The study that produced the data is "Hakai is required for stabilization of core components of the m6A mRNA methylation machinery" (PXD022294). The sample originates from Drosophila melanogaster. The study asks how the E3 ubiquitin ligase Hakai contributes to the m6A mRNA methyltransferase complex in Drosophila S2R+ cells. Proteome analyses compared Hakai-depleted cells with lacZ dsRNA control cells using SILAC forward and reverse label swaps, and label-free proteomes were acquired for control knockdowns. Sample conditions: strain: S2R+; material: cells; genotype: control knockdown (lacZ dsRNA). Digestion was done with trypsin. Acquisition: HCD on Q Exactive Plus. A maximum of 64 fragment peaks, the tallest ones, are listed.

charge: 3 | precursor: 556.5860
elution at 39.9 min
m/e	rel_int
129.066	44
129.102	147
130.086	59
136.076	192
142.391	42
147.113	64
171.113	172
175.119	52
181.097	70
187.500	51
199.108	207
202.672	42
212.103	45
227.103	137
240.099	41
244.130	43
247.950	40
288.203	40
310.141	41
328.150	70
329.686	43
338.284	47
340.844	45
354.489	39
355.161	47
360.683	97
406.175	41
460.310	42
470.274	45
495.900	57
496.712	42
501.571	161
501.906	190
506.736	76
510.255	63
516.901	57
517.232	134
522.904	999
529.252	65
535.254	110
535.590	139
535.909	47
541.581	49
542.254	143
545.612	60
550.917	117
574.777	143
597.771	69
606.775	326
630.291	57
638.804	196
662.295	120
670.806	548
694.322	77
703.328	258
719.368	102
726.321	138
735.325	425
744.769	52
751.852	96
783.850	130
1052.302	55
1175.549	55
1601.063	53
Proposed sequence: TPEQEAYENQM[Oxidation]RR
Estimated confidence: 99%
PTMs: oxidation on M11
Elemental formula: C67H106N22O26S
Calculated monoisotopic mass: 1666.7369 Da
Precursor error: -0.5 ppm
Explained intensity: 68%
Protein match: glycogenin glucosyltransferase (Gyg, A0A0B4LFW5)
Location: 515-527
Residues whose order the peaks leave open: Y7-E8, N9-R12
Peak annotations: [(136.076, "imm Y"), (171.113, "a2"), (175.119, "y1"), (181.097, "b2-H2O"), (199.108, "b2"), (227.103, "PE internal"), (310.141, "b3-H2O"), (328.150, "b3"), (355.161, "PEQ internal"), (360.683, "y5++"), (506.736, "y7++"), (510.255, "y8-CH4SO++"), (522.904, "y12+++"), (535.254, "precursor-CH4SO+++"), (535.590, "precursor-CH4SO+++ isotope"), (542.254, "y8++"), (574.777, "y9-CH4SO++"), (597.771, "y9-H2O++"), (606.775, "y9++"), (638.804, "y10-CH4SO++"), (662.295, "y10-NH3++"), (670.806, "y10++"), (703.328, "y5-NH3"), (726.321, "y11-H2O++"), (735.325, "y11++"), (751.852, "y12-CH4SO++"), (783.850, "y12++")]